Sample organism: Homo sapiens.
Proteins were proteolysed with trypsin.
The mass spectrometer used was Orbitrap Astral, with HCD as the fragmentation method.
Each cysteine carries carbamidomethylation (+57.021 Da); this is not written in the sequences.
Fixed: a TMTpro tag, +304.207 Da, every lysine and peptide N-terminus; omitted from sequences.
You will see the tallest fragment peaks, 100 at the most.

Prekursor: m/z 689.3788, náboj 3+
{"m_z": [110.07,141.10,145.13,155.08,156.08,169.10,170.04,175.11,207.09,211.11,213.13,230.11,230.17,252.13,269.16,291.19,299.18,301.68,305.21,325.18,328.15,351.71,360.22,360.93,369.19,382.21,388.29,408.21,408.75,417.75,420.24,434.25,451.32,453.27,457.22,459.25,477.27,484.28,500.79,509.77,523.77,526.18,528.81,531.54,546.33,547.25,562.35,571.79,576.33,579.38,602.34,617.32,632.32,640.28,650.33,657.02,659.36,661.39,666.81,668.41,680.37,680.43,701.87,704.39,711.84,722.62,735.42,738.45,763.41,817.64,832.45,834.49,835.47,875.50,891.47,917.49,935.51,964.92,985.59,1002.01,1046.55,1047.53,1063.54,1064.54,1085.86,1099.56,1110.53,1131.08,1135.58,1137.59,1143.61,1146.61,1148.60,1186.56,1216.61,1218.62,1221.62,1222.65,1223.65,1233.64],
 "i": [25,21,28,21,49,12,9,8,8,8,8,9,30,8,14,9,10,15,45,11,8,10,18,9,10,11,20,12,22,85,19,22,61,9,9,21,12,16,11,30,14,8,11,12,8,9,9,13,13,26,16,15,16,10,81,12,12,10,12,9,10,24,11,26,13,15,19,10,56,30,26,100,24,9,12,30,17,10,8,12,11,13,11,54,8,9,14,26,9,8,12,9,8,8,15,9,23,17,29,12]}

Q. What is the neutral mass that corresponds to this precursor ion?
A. 2065.115 Da. Working: subtract the proton mass 1.00728 from the m/z, then multiply by 3.

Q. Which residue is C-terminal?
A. K (lysine).

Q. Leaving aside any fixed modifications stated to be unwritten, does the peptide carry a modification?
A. No, none.

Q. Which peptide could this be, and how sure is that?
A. {"EESLATEPAPGTQK": "99%"}

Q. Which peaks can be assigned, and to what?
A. 305.21 = whole tag, 328.15 = int. TEP, 360.22 = y4-H2O++, 408.75 = y5-H2O++, 417.75 = y5++, 434.25 = b1, 451.32 = y1, 453.27 = y6++, 562.35 = y2-NH3, 579.38 = y2, 632.32 = b3-H2O, 650.33 = b3, 680.43 = y3, 735.42 = a4, 763.41 = b4, 834.49 = y5, 917.49 = b6-H2O, 935.51 = b6, 1064.54 = b7, 1143.61 = b8-H2O

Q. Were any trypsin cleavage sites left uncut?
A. None present.

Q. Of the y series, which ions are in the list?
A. y1, y2, y3, y5 and y6.